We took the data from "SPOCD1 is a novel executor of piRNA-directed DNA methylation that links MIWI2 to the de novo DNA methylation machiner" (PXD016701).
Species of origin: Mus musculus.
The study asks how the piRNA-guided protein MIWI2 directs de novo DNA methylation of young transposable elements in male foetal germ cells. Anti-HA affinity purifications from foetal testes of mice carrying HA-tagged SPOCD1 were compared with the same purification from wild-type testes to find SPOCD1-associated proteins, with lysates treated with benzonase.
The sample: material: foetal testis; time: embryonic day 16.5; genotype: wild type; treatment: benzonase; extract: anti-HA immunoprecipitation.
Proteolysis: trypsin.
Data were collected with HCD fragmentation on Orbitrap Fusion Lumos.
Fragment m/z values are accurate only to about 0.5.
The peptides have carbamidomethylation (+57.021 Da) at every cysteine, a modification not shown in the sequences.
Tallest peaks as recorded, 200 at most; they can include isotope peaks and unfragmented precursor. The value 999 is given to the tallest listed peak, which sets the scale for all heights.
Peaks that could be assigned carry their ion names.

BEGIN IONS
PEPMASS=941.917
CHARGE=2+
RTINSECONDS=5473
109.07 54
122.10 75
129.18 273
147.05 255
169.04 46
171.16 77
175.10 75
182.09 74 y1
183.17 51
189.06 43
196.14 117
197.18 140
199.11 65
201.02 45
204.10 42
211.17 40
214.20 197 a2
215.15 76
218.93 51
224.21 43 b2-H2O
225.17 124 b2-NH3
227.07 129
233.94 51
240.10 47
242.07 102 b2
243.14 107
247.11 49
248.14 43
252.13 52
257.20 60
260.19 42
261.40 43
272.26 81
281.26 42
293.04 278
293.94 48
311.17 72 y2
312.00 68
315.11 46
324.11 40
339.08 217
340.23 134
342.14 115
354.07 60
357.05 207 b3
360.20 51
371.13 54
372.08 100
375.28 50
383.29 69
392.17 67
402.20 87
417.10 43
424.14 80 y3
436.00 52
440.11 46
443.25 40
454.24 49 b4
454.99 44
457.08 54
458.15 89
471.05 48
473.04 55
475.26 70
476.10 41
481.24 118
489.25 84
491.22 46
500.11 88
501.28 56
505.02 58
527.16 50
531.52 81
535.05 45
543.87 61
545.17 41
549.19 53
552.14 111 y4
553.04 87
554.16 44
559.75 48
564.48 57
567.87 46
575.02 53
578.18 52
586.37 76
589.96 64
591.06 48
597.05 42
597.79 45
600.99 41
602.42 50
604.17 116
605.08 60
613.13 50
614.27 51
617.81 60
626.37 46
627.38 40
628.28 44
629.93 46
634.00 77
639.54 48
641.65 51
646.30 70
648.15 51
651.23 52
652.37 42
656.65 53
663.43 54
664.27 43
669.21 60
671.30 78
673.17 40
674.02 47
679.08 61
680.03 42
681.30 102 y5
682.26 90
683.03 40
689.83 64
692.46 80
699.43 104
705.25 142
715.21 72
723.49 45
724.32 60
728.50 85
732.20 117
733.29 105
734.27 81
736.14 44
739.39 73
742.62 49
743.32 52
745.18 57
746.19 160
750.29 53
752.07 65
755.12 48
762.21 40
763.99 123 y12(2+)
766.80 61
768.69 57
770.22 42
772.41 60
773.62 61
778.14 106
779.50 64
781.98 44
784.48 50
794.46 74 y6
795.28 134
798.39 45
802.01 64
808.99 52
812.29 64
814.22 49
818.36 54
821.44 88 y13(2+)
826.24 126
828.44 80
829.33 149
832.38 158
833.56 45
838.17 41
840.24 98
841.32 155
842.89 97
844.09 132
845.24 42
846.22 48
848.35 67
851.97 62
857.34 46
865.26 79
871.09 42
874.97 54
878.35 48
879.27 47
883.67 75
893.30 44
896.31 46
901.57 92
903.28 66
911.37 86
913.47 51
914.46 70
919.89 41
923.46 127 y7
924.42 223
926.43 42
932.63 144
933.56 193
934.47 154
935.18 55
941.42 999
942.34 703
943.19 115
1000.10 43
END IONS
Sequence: QLDPEDM(+15.99)DEIEKIEY (confidence 0.98)
Mods: oxidation on M7 | Theoretical neutral mass: 1881.8190 Da | Explained intensity: 10% | Bond coverage: 10 of 14 | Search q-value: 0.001